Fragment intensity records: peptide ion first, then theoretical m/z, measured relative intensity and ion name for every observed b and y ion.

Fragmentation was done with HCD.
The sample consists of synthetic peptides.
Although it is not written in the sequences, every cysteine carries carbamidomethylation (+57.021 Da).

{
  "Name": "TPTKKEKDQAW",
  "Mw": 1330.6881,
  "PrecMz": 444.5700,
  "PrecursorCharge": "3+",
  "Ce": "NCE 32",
  "peaks": [[199.1077,32,"b2"],[205.0972,100,"y1"],[276.1343,24,"y2"],[428.2504,4,"b4"],[516.7773,7,"y8^2+"],[528.7878,19,"b9^2+"],[564.3064,55,"b10^2+"],[567.3011,39,"y9^2+"],[615.8275,77,"y10^2+"],[647.3148,7,"y5"],[776.3574,11,"y6"],[904.4523,19,"y7"],[1032.5472,5,"y8"]]
}

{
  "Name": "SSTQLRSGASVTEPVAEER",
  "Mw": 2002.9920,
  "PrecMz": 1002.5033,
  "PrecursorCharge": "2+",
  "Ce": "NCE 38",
  "peaks": [[175.0713,5,"b2"],[175.1190,81,"y1"],[304.1616,85,"y2"],[404.1776,12,"b4"],[433.2041,4,"y3"],[504.2412,13,"y4"],[517.2617,8,"b5"],[588.3044,3,"b12^2+"],[666.3255,3,"y13^2+"],[673.3628,18,"b6"],[700.3624,100,"y6"],[701.3521,24,"b14^2+"],[744.3761,3,"y14^2+"],[760.3948,8,"b7"],[800.9181,4,"y15^2+"],[829.4050,10,"y7"],[888.4534,9,"b9"],[915.4713,3,"y17^2+"],[930.4527,24,"y8"],[975.4854,9,"b10"],[1029.5211,18,"y9"],[1074.5538,9,"b11"],[1116.5531,18,"y10"],[1175.6014,3,"b12"],[1187.5902,7,"y11"],[1244.6117,26,"y12"],[1304.6440,50,"b13"],[1331.6438,47,"y13"],[1500.7653,4,"b15"],[1700.8450,3,"b17"]]
}

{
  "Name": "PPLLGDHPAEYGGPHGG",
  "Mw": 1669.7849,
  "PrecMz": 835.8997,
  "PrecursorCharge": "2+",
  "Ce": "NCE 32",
  "peaks": [[195.1128,21,"b2"],[308.1969,44,"b3"],[421.2809,40,"b4"],[424.1939,10,"y5"],[593.3293,89,"b6"],[644.2787,54,"y7"],[682.3049,15,"y14^2+"],[730.3882,64,"b7"],[738.8469,12,"y15^2+"],[773.3213,22,"y8"],[787.3734,94,"y16^2+"],[844.3584,19,"y9"],[941.4112,100,"y10"],[1027.5208,28,"b10"],[1078.4701,49,"y11"],[1250.5184,29,"y13"],[1363.6025,22,"y14"],[1476.6866,12,"y15"]]
}